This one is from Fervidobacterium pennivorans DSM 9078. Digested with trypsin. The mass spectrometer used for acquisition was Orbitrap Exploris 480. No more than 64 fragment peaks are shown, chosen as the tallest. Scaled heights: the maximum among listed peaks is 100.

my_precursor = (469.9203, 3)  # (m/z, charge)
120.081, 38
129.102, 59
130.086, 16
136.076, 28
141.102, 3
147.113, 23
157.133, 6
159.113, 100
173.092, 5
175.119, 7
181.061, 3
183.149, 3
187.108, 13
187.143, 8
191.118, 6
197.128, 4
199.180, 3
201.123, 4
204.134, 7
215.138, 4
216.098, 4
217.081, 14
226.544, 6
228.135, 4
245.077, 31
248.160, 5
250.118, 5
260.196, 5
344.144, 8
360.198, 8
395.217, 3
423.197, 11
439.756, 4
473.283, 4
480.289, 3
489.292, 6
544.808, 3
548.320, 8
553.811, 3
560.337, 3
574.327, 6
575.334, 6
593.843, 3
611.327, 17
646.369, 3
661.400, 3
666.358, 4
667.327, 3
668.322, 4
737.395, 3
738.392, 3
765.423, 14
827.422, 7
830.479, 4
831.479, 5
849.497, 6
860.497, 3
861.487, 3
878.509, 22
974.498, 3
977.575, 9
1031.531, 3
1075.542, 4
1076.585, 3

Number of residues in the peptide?
The peptide is 12 residues long.

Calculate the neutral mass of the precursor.
Result 1406.739 Da; calc: (m/z − 1.00728) × 3.

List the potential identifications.
SVDEVIVRDFTK, 99%

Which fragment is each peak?
120.081 = immonium F; 129.102 = y1-H2O; 130.086 = y1-NH3; 147.113 = y1; 159.113 = a2; 187.108 = b2; 217.081 = DE-CO internal; 245.077 = DE internal; 248.160 = y2; 344.144 = VDE internal; 439.756 = y7++; 480.289 = y8-H2O++; 489.292 = y8++; 544.808 = y9-H2O++; 553.811 = y9++; 611.327 = y10++; 666.358 = y5; 765.423 = y6; 860.497 = y7-H2O; 861.487 = y7-NH3; 878.509 = y7; 977.575 = y8

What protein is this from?
Uncharacterized protein (Ferpe_0543, H9UAY8), residues 267 to 278.